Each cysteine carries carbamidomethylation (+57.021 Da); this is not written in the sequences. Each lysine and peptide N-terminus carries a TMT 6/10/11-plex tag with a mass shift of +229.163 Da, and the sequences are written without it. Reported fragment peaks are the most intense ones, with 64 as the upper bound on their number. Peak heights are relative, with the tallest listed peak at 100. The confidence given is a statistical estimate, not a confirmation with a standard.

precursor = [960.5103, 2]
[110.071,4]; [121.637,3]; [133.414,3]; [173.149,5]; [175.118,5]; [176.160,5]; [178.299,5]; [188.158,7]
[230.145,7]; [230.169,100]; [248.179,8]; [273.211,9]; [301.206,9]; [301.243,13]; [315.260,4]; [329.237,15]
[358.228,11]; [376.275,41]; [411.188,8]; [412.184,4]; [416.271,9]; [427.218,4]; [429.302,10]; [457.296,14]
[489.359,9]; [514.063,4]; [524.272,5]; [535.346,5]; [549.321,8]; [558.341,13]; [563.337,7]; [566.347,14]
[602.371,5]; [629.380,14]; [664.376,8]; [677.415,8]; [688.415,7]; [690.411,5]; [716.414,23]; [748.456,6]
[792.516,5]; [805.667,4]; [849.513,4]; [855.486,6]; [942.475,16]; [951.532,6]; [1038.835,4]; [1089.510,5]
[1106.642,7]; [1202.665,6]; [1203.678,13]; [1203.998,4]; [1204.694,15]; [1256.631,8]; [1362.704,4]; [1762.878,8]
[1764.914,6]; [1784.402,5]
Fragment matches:
376.275	y(1)
489.359	y(2)
677.415	y(4)
748.456	y(5)
849.513	y(6)
1256.631	y(9)
329.237	b(1)
416.271	b(2)
563.337	b(3)
664.376	b(4)
942.475	b(6)
301.243	a(1)
535.346	a(3)
412.184	FTY internal
230.169	intact tag
Top candidate: VSFTYDETAGMLK, confident
Formula: C81[13C]8H140N16[15N]2O26S | Precursor mass error: -2.9 ppm | Stretches of unproven order: Y5-D6, G10-M11

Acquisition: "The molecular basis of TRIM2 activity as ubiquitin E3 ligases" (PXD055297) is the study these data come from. The study's record names Homo sapiens and Mus musculus. Sample details: method: TMT isobaric labelling, high pH reversed-phase fractionation, nanoLC-MS/MS DDA; fraction: fraction 3. The protease here was trypsin. Which fragmentation method? HCD.